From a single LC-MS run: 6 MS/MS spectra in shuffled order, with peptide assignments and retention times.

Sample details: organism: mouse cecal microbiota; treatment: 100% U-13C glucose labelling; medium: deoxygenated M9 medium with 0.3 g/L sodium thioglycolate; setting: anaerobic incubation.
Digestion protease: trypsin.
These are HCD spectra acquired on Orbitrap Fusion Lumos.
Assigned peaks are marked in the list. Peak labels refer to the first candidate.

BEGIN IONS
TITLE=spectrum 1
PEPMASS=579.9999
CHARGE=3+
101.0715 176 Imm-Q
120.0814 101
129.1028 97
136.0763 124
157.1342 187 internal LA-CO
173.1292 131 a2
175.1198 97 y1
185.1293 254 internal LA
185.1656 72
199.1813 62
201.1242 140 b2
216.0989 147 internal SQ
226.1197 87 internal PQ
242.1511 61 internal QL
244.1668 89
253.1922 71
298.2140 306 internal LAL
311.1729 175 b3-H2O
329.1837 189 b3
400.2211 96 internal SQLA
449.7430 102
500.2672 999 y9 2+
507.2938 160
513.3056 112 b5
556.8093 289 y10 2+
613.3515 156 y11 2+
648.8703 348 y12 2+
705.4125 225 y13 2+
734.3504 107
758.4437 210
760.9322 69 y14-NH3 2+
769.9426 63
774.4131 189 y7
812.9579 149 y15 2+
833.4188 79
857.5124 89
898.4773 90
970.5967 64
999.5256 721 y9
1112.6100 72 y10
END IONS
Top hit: ISQLALLPQGAVEKDR 99%
Retention time: 40.9 min

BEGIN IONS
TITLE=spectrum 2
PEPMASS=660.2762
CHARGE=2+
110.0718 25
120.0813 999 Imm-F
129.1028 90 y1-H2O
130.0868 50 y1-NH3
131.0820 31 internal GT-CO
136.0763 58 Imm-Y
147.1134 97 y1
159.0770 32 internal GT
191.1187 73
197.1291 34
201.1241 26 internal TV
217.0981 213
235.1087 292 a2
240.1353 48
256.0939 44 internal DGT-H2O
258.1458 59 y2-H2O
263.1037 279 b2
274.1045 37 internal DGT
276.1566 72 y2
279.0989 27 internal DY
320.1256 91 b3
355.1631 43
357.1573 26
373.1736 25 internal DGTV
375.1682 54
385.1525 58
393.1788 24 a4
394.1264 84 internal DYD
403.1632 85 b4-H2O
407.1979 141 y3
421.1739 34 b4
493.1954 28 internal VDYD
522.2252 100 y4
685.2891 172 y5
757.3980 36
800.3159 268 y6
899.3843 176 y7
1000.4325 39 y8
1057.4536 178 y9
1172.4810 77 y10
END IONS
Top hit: FDGTVDYDMEK 99%
Retention time: 30.3 min

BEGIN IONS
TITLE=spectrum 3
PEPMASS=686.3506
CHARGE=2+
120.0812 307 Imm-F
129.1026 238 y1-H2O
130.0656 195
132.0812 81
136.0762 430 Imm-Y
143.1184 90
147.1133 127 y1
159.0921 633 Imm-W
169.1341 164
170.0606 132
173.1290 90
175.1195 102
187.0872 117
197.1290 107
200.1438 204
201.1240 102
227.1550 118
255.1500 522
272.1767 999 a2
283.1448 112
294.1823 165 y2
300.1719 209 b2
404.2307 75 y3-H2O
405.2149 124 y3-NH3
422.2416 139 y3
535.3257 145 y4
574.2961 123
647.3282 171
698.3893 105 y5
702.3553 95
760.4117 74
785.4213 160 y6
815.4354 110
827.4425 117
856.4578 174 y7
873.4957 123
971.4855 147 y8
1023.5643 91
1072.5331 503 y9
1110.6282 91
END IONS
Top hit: WLTDASYLQFK 99%
Likely also present: VTATPVLEYAGGSVQGTPVVLQGENVR, charge 4, m/z 686.12; its peaks: y1 at 175.1195, b2 at 201.1240, y5 at 574.2961, y6 at 702.3553, y7 at 815.4354, y10 at 1110.6282
Retention time: 65.2 min

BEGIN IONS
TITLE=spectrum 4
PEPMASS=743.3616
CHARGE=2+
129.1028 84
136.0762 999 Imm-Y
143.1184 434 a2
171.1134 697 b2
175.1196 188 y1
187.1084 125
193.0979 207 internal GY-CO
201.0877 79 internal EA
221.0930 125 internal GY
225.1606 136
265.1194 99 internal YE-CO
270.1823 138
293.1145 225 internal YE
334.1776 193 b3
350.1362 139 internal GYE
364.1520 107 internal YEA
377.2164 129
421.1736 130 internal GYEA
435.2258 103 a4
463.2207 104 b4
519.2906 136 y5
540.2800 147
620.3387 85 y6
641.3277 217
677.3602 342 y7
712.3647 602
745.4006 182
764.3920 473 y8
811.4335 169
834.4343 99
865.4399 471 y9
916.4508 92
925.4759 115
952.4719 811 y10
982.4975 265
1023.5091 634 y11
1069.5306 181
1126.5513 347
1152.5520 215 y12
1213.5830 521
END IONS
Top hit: LGYEASTSGTGSSLR 99%
Likely also present: VAVSGSGNVATYTTR, charge 2, m/z 741.88; its peaks: b3 at 270.1823, y3 at 377.2164, y4 at 540.2800, y5 at 641.3277, y6 at 712.3647, y7 at 811.4335, y8 at 925.4759, y9 at 982.4975, y10 at 1069.5306, y11 at 1126.5513, y12 at 1213.5830
Retention time: 20.5 min

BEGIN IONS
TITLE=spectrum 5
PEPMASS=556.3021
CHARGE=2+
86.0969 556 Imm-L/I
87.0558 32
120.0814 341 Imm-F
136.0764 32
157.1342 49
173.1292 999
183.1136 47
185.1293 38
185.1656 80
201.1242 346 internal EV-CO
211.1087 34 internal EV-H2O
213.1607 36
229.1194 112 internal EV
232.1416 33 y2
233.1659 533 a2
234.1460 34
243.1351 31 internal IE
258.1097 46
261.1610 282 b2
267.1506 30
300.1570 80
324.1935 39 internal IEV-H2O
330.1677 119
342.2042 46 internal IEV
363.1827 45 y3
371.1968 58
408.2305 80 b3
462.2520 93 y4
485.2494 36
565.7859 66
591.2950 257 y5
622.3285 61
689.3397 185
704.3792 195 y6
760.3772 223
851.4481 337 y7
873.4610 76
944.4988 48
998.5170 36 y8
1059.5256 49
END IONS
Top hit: LFFIEVMGR 99%
Retention time: 72.5 min

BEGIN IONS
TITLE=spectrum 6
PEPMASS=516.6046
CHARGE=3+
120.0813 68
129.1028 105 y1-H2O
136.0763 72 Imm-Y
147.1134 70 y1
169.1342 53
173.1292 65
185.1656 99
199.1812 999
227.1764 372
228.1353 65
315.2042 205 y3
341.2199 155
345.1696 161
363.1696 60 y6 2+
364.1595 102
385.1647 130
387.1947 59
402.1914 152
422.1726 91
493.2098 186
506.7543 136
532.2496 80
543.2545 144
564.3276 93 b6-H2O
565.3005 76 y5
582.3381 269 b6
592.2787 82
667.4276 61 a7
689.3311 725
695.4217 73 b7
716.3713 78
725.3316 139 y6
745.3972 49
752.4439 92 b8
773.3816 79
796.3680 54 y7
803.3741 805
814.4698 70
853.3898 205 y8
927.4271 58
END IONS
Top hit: LRAPGSIGAC[Carbamidomethyl]SYPAK 99%
Retention time: 19.4 min